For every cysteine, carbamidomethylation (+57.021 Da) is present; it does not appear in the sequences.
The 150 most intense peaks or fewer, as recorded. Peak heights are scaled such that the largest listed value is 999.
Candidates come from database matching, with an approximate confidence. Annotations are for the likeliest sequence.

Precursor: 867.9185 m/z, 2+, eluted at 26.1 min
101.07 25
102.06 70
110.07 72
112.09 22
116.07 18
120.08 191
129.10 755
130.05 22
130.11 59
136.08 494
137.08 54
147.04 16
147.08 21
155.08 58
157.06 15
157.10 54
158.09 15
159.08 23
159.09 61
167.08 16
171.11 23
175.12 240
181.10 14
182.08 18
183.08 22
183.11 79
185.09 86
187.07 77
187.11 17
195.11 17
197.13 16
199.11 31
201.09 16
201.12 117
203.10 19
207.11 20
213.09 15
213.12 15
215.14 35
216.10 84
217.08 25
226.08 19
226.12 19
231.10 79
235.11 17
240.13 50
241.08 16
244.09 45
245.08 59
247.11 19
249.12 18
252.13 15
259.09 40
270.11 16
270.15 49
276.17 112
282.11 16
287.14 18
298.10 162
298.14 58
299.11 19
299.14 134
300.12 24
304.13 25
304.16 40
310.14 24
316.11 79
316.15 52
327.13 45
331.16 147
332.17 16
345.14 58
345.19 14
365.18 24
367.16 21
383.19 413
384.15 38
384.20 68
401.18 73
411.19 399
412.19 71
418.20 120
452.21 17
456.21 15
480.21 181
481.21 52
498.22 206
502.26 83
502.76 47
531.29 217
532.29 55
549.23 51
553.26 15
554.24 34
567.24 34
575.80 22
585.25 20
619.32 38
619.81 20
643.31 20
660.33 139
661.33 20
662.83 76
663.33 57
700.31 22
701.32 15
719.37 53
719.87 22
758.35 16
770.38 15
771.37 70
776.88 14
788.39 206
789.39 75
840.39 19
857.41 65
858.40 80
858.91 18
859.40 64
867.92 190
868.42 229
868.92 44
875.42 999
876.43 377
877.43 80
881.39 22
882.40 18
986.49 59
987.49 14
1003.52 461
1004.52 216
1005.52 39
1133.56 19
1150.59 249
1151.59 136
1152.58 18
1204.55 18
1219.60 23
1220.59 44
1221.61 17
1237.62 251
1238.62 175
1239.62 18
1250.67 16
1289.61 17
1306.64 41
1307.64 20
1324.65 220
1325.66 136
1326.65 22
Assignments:
  175.12 y1
  304.16 y2
  418.20 y3
  531.29 y4
  660.33 y5
  788.39 y6
  875.42 y7
  1003.52 y8
  502.26 y8^2
  1150.59 y9
  575.80 y9^2
  1237.62 y10
  619.32 y10^2
  1324.65 y11
  662.83 y11^2
  719.37 y12^2
  776.88 y13^2
  183.08 b2
  298.10 b3
  411.19 b4
  498.22 b5
  585.25 b6
  1204.55 b11
  158.09 y1-17
  287.14 y2-17
  401.18 y3-17
  643.31 y5-17
  770.38 y6-18
  771.37 y6-17
  857.41 y7-18
  858.40 y7-17
  986.49 y8-17
  1133.56 y9-17
  1219.60 y10-18
  1220.59 y10-17
  1306.64 y11-18
  480.21 b5-18
  567.24 b6-18
  155.08 a2
  270.11 a3
  383.19 a4
  858.91 p-18^2
  867.92 p^2
  159.08 internal AD-28
  183.11 internal LS-18
  187.07 internal AD
  201.12 internal LS
  207.11 internal SF-28
  216.10 internal SQ
  226.08 internal NE-18
  235.11 internal SF
  244.09 internal NE
  276.17 internal FK
  298.14 internal DLS-18
  316.15 internal DLS
  327.13 internal SQE-18
  345.14 internal SQE
  101.07 immonium Q
  102.06 immonium E
  112.09 immonium R-17
  120.08 immonium F
  299.11 b3 13C
  384.20 a4 13C
  412.19 b4 13C
  481.21 b5-18 13C
  502.76 y8^2 13C
  532.29 y4 13C
  619.81 y10^2 13C
  661.33 y5 13C
  663.33 y11^2 13C
  719.87 y12^2 13C
  789.39 y6 13C
  859.40 y7-17 13C
  868.42 p^2 13C
  868.92 p^2 13C2
  876.43 y7 13C
  877.43 y7 13C2
  987.49 y8-17 13C
  1004.52 y8 13C
  1151.59 y9 13C
  1221.61 y10-17 13C
  1238.62 y10 13C
  1239.62 y10 13C2
  1307.64 y11-18 13C
  1325.66 y11 13C
Rank 1: [Gln->pyro-Glu]-QADLSSFKSQELNER 99%
Mass error: +0.2 ppm
Intensity explained: 73%
Backbone bonds with an ion: 13 of 14
Neutral mass: 1733.822 Da

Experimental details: The sample originates from Homo sapiens. Sample conditions: strain: EBV-transformed B-lymphoblastoid cell line; material: cells; medium: RPMI with 10% fetal calf serum; extract: HLA-DQ bound peptides, anti-DQ affinity purification and acid elution; method: nano-LC C18, Q Exactive data-dependent acquisition, positive mode. Fragmentation method: HCD.